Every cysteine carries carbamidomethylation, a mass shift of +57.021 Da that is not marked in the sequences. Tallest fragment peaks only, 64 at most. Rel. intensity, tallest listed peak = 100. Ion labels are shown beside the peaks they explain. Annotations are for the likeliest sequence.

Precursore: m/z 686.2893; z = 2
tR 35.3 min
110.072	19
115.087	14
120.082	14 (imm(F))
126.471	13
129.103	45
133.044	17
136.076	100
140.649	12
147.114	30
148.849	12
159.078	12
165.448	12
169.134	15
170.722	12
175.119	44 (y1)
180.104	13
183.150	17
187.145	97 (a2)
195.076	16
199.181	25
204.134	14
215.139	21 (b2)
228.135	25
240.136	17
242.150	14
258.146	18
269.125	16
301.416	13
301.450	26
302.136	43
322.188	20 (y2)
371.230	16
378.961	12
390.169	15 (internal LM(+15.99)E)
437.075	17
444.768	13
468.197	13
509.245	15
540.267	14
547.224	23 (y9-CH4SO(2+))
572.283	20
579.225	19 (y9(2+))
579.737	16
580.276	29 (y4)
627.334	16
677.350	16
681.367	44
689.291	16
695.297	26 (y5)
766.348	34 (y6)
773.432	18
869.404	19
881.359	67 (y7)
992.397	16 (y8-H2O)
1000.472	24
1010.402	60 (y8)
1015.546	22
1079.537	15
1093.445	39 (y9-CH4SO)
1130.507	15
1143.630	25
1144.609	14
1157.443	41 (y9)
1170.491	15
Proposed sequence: TLM(+15.99)EDADEEFR (99%)
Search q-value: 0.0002
Protein: ferroxidase (hephl1a, X1WD76)
Residues: 252-262
Taxon: Danio rerio
Precursor neutral mass: 1370.564 Da
Order taken from the database: T1-L2

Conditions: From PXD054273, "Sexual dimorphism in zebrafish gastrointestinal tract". Taxonomy: Danio rerio. The sample: material: gastrointestinal tract. Digest: trypsin. Run on Q Exactive HF, fragmented with HCD.